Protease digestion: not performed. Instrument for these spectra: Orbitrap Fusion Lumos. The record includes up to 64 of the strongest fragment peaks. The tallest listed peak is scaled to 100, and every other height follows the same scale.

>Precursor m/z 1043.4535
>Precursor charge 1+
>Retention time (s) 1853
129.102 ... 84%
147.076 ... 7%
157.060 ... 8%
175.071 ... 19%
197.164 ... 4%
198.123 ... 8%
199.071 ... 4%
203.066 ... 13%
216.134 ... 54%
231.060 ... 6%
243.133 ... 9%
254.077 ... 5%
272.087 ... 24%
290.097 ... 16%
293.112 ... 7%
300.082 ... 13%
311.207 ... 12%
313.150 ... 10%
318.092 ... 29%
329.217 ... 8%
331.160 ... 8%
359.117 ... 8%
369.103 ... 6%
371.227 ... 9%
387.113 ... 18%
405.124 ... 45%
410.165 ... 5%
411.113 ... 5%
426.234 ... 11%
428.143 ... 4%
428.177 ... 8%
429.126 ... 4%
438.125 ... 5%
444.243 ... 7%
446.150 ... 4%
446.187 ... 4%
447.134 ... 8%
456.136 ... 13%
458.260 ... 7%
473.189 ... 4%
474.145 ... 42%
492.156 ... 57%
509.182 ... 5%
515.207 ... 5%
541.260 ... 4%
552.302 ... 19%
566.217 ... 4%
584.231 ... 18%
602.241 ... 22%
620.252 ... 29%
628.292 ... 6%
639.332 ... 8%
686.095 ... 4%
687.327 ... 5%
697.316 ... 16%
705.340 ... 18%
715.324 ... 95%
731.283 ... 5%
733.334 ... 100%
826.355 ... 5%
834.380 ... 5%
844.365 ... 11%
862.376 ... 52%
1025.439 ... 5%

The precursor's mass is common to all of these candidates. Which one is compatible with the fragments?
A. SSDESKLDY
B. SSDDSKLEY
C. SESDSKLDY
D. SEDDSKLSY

Answer B: SSDDSKLEY. The matched b and y ions number 3 for A, 9 for B, 1 for C and 2 for D.

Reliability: firm
Identified fragments:
733.334	b7
715.324	b7-H2O
492.156	b5
216.134	internal-SK
862.376	b8
405.124	b4
474.145	b5-H2O
318.092	internal-SDD
620.252	b6
602.241	b6-H2O
552.302	y4
175.071	b2
387.113	b4-H2O
705.340	a7
290.097	b3
203.066	internal-SD
300.082	internal-SDD-H2O
311.207	internal-SKL-H2O
844.365	b8-H2O
313.150	internal-DSK-H2O
371.227	internal-KLE
243.133	internal-LE
198.123	internal-SK-H2O
329.217	internal-SKL
331.160	internal-DSK
639.332	y5
458.260	internal-SKLE
444.243	internal-DSKL
293.112	y2-H2O
147.076	a2
231.060	internal-DD
834.380	a8
1025.439	p-H2O
446.187	internal-DDSK